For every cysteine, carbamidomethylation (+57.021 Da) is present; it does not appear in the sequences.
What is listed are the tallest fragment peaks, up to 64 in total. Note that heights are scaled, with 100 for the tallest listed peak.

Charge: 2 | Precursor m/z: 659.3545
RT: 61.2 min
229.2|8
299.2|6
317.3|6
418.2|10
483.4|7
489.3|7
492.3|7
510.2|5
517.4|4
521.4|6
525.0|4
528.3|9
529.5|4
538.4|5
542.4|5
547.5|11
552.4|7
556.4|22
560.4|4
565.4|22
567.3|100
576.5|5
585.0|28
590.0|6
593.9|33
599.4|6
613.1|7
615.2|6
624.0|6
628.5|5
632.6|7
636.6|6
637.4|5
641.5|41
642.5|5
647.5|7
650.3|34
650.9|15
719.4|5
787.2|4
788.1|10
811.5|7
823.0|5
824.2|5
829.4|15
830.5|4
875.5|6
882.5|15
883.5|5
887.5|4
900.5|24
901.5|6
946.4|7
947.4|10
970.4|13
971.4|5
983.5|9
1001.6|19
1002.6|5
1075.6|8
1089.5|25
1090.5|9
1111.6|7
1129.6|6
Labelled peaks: 317.3 = y3 +QGL; 418.2 = y4 +T; 489.3 = y5 +A; 719.4 = y7 +TE; 875.5 = y8 +R; 1075.6 = y10 +SL; 538.4 = y10²⁺; 599.4 = b5; 829.4 = b7 +TE; 900.5 = b8 +A; 1001.6 = b9 +T; 1129.6 = b10 +Q; 565.4 = b10²⁺; 593.9 = b11²⁺ +G; 299.2 = y3-H2O; 811.5 = b7-H2O; 882.5 = b8-H2O; 983.5 = b9-H2O; 1111.6 = b10-H2O; 556.4 = b10-H2O²⁺; 650.3 = precursor-H2O²⁺; 830.5 = b7 M+1; 901.5 = b8 M+1; 1002.6 = b9 M+1
Proposed peptides:
#1 ELSLRTEATQGL | 99%
Mods: none; Elemental formula: C55H96N16O21; Precursor mass error: +0.6 ppm; Explained intensity: 40%; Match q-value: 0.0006; Taxon: Homo sapiens; Neutral mass: 1316.694 Da

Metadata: The biological source of the sample is Homo sapiens. Sample details: method: Orbitrap Fusion Lumos, chymotrypsin digest, CID. Peptides were produced with chymotrypsin as the protease. The peptide ions were fragmented by CID. MS2 resolution: low (0.5 m/z tolerance).